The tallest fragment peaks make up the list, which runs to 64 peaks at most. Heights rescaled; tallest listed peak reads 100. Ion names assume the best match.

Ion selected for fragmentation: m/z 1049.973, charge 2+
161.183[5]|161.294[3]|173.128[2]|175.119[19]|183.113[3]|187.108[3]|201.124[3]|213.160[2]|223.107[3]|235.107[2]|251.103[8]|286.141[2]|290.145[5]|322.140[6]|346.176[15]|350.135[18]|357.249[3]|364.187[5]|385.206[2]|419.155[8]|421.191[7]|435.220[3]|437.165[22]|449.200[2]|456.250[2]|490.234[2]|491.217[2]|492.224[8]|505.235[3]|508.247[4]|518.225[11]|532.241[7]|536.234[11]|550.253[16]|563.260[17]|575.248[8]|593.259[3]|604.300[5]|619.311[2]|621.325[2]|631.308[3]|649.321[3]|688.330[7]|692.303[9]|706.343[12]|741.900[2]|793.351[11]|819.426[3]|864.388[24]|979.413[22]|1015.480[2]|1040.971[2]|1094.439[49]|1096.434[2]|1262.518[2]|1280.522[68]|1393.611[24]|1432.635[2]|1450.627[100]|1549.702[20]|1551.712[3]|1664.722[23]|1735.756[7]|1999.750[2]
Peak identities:
175.119,y1
290.145,y2
421.191,y3
492.224,y4
563.260,y5
692.303,y6
793.351,y7
864.388,y8
979.413,y9
1094.439,y10
1280.522,y11
1393.611,y12
1450.627,y13
1549.702,y14
1664.722,y15
1735.756,y16
201.124,b2
364.187,b3
435.220,b4
550.253,b5
649.321,b6
706.343,b7
819.426,b8
1262.518,y11-18
183.113,b2-18
346.176,b3-18
532.241,b5-18
631.308,b6-18
688.330,b7-18
173.128,a2
621.325,a6
1040.971,p-18(2+)
223.107,int SY-28
235.107,int YA
251.103,int SY
286.141,int ADV
322.140,int SYA
350.135,int YAD
385.206,int DVGL
437.165,int SYAD
449.200,int YADV
Match: ISYADVGLWDDATEAAMDR (prob. 0.99)
PTMs: none | Formula: C90H135N23O33S | Calculated mass: 2097.9313 Da | Matched intensity: 86% | Bond coverage: 17 of 18 | Stretches of unproven order: I1-S2

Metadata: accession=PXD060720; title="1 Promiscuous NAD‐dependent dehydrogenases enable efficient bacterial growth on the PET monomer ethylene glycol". Sample from Paracoccus denitrificans SD1. Experimental condition: material: cells. Digestion enzyme: trypsin. Instrument used: Orbitrap Exploris 480. Fragmentation used: HCD.